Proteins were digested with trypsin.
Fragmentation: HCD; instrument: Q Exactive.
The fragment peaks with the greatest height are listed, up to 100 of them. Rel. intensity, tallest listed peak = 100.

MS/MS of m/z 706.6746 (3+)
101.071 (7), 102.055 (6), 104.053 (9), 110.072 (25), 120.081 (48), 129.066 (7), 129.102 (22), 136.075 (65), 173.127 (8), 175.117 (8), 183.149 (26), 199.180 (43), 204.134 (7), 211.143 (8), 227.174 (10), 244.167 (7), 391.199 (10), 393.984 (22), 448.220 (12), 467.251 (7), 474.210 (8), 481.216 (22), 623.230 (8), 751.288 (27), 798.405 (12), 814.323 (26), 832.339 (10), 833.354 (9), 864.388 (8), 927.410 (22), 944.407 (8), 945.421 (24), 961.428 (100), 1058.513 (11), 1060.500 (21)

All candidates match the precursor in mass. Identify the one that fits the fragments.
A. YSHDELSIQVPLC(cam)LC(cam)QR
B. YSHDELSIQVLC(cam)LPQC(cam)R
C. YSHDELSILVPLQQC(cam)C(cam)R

C, which is YSHDELSILVPLQQC(cam)C(cam)R. How many b and y ions does each candidate match? 3 for A, 3 for B and 10 for C.

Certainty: 99%
Peak assignments: 175.117 (y1); 623.230 (y4); 751.288 (y5); 864.388 (y6); 961.428 (y7); 481.216 (y7^2+); 1060.500 (y8); 832.339 (b7); 945.421 (b8); 1058.513 (b9); 944.407 (y7-NH3); 814.323 (b7-H2O); 927.410 (b8-H2O); 183.149 (internal PL-CO); 199.180 (internal IL-CO); 211.143 (internal PL); 227.174 (internal IL); 101.071 (immonium Q); 102.055 (immonium E); 110.072 (immonium H); 136.075 (immonium Y)